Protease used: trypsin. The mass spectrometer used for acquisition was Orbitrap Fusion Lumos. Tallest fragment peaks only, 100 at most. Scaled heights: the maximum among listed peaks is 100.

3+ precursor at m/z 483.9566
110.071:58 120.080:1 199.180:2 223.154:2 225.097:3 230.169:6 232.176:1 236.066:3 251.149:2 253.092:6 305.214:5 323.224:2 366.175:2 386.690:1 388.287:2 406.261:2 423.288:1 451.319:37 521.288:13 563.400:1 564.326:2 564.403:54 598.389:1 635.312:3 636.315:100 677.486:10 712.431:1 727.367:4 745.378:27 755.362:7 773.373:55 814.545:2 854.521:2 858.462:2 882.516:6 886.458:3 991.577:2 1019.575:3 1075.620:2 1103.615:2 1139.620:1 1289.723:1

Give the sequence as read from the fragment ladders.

From precursor m/z 483.9566 and charge 3+, the neutral mass comes to 1448.848 Da.

Reading from the C-terminal end, the y series starts at water plus a proton (19.018):
y1 451.319: +432.301 = K(+304.21)
y2 564.403: +113.084 = L/I
y3 677.486: +113.083 = L/I
y4 814.545: +137.059 = H
The whole peptide (MH+) lies 635.31 above the last y ion, matching an unresolved gap

The b series goes from the N-terminus, and its starting value is a proton (1.007):
b1 406.261: +405.254 = T with the terminal +304.21
b2 521.288: +115.027 = D
b3 636.315: +115.027 = D
b4 773.373: +137.058 = H
b5 886.458: +113.085 = L/I
Remaining mass between the last b ion and MH+ - H2O: 545.39 = a gap consistent with K(+304.21) + L/I

(+304.21)-TDDHIIK(+304.21), calculated mass 1448.848 Da, is the peptide that was matched. The masses do not tell L from I, so that choice is not read from the ladders.

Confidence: confident
Peaks accounted for: 451.319 = y1, 564.403 = y2, 677.486 = y3, 814.545 = y4, 406.261 = b1, 521.288 = b2, 636.315 = b3, 773.373 = b4, 886.458 = b5, 755.362 = b4-H2O, 745.378 = a4, 858.462 = a5, 223.154 = internal HI-CO, 225.097 = internal DH-CO, 251.149 = internal HI, 253.092 = internal DH, 366.175 = internal DHI, 110.071 = imm(H), 305.214 = cleaved tag